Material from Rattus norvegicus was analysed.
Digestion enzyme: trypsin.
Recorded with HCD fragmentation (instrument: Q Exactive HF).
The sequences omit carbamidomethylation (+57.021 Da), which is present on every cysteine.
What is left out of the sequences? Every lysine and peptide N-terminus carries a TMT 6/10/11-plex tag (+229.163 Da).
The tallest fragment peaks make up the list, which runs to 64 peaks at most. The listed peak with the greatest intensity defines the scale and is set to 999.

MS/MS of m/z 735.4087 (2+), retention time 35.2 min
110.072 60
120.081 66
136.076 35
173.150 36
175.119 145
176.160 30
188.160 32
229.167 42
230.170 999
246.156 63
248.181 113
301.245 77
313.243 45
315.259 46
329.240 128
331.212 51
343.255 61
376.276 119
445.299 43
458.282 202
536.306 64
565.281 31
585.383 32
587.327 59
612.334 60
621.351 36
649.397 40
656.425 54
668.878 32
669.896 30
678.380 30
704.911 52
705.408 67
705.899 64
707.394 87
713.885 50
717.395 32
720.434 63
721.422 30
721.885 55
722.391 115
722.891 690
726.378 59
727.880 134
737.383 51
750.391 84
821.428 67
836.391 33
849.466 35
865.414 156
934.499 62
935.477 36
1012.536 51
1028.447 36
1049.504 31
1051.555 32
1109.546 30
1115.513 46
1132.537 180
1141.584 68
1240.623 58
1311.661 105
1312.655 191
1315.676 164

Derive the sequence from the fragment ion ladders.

The precursor appears at m/z 735.4087 with charge 2+; its neutral mass is 1468.803 Da.

With water plus a proton (19.018) as the starting point, the y ladder from the C-terminus reads:
y1 376.276: +357.258 = K(+229.16)
y2 536.306: +160.030 = C(+57.02)
y3 649.397: +113.091 = L/I
y4 720.434: +71.037 = A
y5 849.466: +129.032 = E
y6 1012.536: +163.070 = Y
y7 1141.584: +129.048 = E
Gap from the last y ion to MH+: 328.23 = V with the terminal +229.16

b-ion ladder, read starting at the N-terminus, from a single proton (1.007):
b1 329.240: +328.233 = V with the terminal +229.16
b2 458.282: +129.042 = E
b3 621.351: +163.069 = Y
b4 750.391: +129.040 = E
b5 821.428: +71.037 = A
b6 934.499: +113.071 = L/I
Taking water and the last b ion from MH+ leaves 517.30 = a gap that could be C(+57.02) + K(+229.16)

Record: peptide VEYEALCK, matched; mass 1468.800 Da, calculated. The masses do not tell L from I, so that choice is not read from the ladders.

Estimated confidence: 0.99
Assignments: 136.076 (Y immonium); 230.170 (tag ion); 301.245 (a1); 329.240 (b1); 376.276 (y1); 458.282 (b2); 536.306 (y2); 621.351 (b3); 649.397 (y3); 720.434 (y4); 722.391 (a4); 750.391 (b4); 821.428 (b5); 849.466 (y5); 934.499 (b6); 1012.536 (y6); 1141.584 (y7)